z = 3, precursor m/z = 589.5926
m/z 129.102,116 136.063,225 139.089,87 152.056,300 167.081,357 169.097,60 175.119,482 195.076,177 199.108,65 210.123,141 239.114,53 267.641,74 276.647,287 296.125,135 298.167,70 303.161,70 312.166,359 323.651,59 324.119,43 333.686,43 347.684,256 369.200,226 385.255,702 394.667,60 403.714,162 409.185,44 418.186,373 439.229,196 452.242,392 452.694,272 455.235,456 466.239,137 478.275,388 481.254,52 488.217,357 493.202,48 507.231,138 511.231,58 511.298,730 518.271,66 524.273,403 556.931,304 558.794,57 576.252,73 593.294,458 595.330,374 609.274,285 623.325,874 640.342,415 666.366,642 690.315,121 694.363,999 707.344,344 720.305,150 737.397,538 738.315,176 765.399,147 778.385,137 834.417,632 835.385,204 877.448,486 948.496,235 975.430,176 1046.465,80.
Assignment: GRGPSPAAAS[Phospho]PEGS[Phospho]PLR
Confidence in the match: secure
Modified residues: phosphorylation on S10 and phosphorylation on S14
Chemical formula: C67H113N23O29P2
Calculated mass: 1765.7550 Da
Matched intensity: 63%
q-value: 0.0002
Species: Homo sapiens
Precursor neutral mass: 1765.756 Da
Order taken from the database: G1-S5, G13-S14, P15-L16
Peak assignments: 694.36 b8, 623.33 b7, 511.30 y5-H3PO4, 385.26 y3, 666.37 a8, 834.42 b10-H3PO4, 737.40 y7-H3PO4, 175.12 y1, 455.24 b5, 640.34 y6-H3PO4, 595.33 a7, 418.19 y7++, 312.17 b7++, 488.22 y9-H3PO4++, 556.93 precursor-H3PO4+++, 276.65 b6++, 609.27 y5, 347.68 b8++, 369.20 y7-H3PO4++, 738.32 y6, 975.43 y9-H3PO4, 720.31 y6-H2O, 765.40 b9, 466.24 b11-H3PO4++, 1046.47 y10-H3PO4, 267.64 b6-H2O++, 303.16 b7-H2O++, 169.10 int PA, 409.19 y7-H2O++

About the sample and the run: Biological source: Homo sapiens. The sample: material: cancer cell line. Cleaved with trypsin. Instrument for these spectra: Q Exactive Plus.